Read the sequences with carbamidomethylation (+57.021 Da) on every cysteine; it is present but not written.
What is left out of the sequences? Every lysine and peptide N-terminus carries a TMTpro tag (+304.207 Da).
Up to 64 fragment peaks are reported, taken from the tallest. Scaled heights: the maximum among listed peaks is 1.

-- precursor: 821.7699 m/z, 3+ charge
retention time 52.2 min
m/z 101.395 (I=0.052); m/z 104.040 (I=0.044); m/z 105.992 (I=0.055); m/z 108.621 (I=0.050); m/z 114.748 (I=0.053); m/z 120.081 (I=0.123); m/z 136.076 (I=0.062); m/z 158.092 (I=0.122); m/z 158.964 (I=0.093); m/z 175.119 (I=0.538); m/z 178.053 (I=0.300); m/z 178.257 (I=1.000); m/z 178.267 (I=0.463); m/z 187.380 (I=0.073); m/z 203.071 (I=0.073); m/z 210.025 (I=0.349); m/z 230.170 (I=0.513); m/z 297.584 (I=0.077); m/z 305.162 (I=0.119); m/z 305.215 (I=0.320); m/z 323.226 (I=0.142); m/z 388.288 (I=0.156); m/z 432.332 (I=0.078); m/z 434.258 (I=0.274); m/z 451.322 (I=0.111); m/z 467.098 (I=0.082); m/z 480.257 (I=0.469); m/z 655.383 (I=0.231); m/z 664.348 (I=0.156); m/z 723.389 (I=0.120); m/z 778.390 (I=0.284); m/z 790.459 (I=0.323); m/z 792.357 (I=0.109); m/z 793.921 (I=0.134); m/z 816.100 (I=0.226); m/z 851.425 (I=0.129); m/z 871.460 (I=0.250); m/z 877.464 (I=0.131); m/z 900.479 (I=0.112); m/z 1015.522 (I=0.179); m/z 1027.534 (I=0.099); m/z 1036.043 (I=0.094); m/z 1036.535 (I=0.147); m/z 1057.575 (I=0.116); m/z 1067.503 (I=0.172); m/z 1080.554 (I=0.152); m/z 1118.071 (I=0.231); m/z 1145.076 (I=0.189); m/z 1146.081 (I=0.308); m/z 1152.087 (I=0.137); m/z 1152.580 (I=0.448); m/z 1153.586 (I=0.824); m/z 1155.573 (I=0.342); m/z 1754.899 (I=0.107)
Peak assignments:
imm. F: 120.081
y1-NH3: 158.092
y1: 175.119
y2-NH3: 305.162
cleaved tag: 305.215
b1: 434.258
y4: 480.257
b6 2+: 655.383
b3: 664.348
b4: 778.390
y11 2+: 793.921
precursor-NH3 3+: 816.100
y7: 851.425
b10 2+: 871.460
b5: 877.464
y13 2+: 900.479
y15 2+: 1015.522
b13-NH3 2+: 1027.534
b13 2+: 1036.043
y9: 1067.503
Suggested sequence: ETENVKSSEEIESAFR
Match probability: 99%
Chemical formula: C93[13C]14H173N23[15N]4O38 | Calculated monoisotopic mass: 2462.2786 Da | Mass error: +3.8 ppm | Share of listed intensity explained: 36%

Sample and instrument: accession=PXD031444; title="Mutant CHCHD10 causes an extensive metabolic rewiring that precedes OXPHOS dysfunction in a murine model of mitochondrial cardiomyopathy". The sample derives from Mus musculus. Recorded for this sample: material: heart. Digestion: trypsin. Instrument = Orbitrap Fusion Lumos; fragmentation = HCD.